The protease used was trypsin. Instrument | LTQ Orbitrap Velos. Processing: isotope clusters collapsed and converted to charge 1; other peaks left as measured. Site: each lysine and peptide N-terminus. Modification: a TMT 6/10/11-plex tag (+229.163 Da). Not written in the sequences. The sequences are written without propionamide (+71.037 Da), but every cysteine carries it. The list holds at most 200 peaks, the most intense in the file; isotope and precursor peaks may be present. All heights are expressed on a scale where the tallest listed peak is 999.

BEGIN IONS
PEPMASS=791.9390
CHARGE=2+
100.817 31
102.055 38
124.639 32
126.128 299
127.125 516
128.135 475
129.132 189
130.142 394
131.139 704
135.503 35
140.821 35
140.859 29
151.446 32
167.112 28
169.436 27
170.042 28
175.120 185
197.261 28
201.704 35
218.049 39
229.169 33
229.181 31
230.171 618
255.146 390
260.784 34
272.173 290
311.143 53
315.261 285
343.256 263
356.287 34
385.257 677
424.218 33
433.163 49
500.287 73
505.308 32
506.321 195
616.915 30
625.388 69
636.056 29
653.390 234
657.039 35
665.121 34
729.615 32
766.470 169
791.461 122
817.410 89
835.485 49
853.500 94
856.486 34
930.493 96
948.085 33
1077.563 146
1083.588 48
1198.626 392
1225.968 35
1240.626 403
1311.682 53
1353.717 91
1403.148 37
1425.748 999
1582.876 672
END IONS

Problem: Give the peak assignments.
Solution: 175.120 = y1; 272.173 = y2; 385.257 = y3; 500.287 = y4; 817.410 = y7; 930.493 = y8; 1077.563 = y9; 1240.626 = y10; 343.256 = b1; 506.321 = b2; 653.390 = b3; 766.470 = b4; 853.500 = b5; 1083.588 = b7; 1198.626 = b8; 255.146 = y2-NH3; 835.485 = b5-H2O; 315.261 = a1; 625.388 = a3; 1582.876 = p; 311.143 = internal YF; 102.055 = immonium E; 230.171 = tag ion; 126.128 = reporter; 127.125 = reporter; 128.135 = reporter; 129.132 = reporter; 130.142 = reporter; 131.139 = reporter

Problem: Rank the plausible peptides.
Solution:
- IYFLSTEDLPR (almost certain)

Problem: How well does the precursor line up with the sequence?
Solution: The mass error is +1.8 ppm, as the calculated m/z is 791.9376.

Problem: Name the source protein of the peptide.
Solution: A-type potassium channel modulatory protein DPP6 (Dpp6, Q9Z218), residues 439 to 449.